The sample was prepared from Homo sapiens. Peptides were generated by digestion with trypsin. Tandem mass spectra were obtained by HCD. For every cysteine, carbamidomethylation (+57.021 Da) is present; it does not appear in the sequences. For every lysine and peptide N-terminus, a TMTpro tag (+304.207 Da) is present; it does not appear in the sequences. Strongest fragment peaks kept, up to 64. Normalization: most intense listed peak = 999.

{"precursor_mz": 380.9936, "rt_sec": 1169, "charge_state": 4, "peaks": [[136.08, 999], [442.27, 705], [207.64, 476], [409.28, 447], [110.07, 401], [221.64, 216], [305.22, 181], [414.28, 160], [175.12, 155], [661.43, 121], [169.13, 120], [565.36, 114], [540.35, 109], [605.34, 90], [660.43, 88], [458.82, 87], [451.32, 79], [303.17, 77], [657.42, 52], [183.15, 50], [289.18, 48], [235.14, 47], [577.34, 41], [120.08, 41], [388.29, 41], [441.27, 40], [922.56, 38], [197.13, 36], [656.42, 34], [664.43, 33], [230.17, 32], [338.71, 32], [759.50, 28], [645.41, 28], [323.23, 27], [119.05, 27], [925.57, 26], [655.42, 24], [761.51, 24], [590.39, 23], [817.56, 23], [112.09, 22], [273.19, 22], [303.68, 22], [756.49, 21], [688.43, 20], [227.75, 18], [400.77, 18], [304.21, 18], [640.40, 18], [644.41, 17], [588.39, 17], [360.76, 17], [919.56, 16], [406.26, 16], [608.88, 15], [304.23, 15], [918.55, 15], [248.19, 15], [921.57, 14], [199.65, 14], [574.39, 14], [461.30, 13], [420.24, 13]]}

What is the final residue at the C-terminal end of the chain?
Arginine (R).

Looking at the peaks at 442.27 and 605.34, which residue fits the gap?
Gap: 163.07 | Match: tyrosine (Y) | Residue mass: 163.06

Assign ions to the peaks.
  175.12 y1 +R
  304.21 y2++ +K
  360.76 y3++ +I
  817.56 y4 +P
  409.28 y4++
  273.19 y4+++
  458.82 y5++ +V
  540.35 y6++ +Y
  442.27 b1 +H
  221.64 b1++
  605.34 b2 +Y
  303.17 b2++
  590.39 y2-NH3
  400.77 y4-NH3++
  414.28 a1
  577.34 a2
  169.13 int VP-CO
  197.13 int VP
  110.07 Imm-H
  112.09 Imm-R-NH3
  136.08 Imm-Y
  305.22 cleaved tag

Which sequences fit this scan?
1. HYVPIKR (confidence 99%)